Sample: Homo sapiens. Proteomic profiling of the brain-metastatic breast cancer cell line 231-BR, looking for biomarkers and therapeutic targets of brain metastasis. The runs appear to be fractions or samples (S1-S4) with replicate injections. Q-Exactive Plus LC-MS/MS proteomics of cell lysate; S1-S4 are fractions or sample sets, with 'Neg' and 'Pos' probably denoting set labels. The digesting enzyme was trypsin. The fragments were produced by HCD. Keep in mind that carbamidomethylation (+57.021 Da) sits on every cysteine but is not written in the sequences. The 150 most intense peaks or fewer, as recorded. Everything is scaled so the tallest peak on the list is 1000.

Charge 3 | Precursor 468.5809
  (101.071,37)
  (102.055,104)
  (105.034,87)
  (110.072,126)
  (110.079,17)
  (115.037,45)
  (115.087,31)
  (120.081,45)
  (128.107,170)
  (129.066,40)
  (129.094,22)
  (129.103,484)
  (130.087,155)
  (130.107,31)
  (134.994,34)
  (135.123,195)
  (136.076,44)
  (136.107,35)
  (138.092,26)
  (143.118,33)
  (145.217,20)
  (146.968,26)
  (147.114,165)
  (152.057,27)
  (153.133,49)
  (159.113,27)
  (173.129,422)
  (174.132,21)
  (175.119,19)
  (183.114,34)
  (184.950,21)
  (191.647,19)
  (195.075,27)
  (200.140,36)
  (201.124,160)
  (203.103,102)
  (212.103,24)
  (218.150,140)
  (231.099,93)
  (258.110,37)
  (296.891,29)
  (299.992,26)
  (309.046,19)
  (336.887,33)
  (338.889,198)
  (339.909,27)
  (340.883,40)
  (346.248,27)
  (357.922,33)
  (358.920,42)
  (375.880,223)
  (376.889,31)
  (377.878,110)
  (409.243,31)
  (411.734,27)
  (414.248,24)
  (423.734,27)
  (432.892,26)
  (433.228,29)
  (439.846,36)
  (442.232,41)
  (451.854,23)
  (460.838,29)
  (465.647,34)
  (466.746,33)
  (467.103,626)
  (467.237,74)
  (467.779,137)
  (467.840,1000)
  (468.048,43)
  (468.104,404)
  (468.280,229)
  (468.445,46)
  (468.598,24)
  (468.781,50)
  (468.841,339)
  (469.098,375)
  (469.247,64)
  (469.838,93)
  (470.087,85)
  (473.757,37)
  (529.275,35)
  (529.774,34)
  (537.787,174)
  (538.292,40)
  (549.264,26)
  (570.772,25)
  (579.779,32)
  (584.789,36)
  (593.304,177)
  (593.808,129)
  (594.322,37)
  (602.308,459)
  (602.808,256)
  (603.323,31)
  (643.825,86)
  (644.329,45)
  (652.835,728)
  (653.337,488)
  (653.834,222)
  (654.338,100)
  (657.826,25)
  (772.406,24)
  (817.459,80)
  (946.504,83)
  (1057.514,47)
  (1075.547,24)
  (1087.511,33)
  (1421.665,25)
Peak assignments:
101.071 imm(Q)
102.055 imm(E)
129.103 y1-H2O
130.087 y1-NH3
130.107 y1-H2O 13C
147.114 y1
173.129 a2
174.132 a2 13C
183.114 b2-H2O
200.140 y2-H2O
201.124 b2
203.103 int. TE-CO
218.150 y2
231.099 int. TE
258.110 int. EQ
346.248 y3
409.243 y6++
414.248 int. REK
473.757 y7++
529.275 y8-NH3++
529.774 y8-NH3++ 13C
537.787 y8++
538.292 y8++ 13C
584.789 b9-H2O++
593.304 y9-H2O++
593.808 y9-H2O++ 13C
602.308 y9++
602.808 y9++ 13C
643.825 y10-H2O++
644.329 y10-H2O++ 13C
652.835 y10++
653.337 y10++ 13C
653.834 y10++ 13C2
654.338 y10++ 13C3
817.459 y6
946.504 y7
Possible peptides: {"VTEQEWREKAK": "near certain"}
Mods: none; Elemental formula: C61H98N18O20; Calculated mass: 1402.7205 Da; Error: +0.3 ppm; Share of listed intensity explained: 46%; Bond coverage: 8 of 10; Source protein: Clathrin light chain B (CLTB, P09497); Taxon: Homo sapiens; Measured neutral mass: 1402.721 Da